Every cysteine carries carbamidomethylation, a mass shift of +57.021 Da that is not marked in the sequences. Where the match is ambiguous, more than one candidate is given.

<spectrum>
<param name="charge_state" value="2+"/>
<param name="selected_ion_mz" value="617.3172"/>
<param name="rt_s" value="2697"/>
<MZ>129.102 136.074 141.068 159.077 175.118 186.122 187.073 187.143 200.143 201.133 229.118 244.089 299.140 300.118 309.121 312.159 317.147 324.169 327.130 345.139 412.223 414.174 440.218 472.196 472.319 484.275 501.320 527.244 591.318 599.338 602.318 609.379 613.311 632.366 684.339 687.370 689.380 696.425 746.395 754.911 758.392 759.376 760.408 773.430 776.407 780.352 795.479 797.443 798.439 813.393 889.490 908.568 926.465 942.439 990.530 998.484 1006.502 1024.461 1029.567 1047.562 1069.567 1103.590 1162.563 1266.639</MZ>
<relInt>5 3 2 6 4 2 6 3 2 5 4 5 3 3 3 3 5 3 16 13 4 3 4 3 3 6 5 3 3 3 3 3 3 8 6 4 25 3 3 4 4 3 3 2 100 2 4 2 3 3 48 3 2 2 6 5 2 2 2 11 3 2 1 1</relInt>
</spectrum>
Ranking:
* DAGTISGMNVLR (firm)
Modified residues: none
Monoisotopic mass: 1232.6183 Da
Precursor mass error: +1.2 ppm
Bond coverage: 8 of 11
Order taken from the database: D1-A2, N9-L11
Peak annotations: a2 at 159.077, y1 at 175.118, b2 at 187.073, b3 at 244.089, a4 at 317.147, b4-H2O at 327.130, b4 at 345.139, b5-H2O at 440.218, y4 at 501.320, b6-H2O at 527.244, y5 at 632.366, y6 at 689.380, y7-H2O at 758.392, y7-NH3 at 759.376, y7 at 776.407, y8 at 889.490, y9 at 990.530, y10-H2O at 1029.567, y10 at 1047.562

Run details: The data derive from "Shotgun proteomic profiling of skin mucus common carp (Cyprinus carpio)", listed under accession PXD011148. The biological material was derived from Cyprinus carpio. Recorded for this sample: material: skin mucus; treatment: Ichthyophthirius multifiliis exposure by cohabitation; time: 1 day post-exposure; group: exposed 1 day. Peptides were generated by digestion with trypsin. The data come from TripleTOF 5600.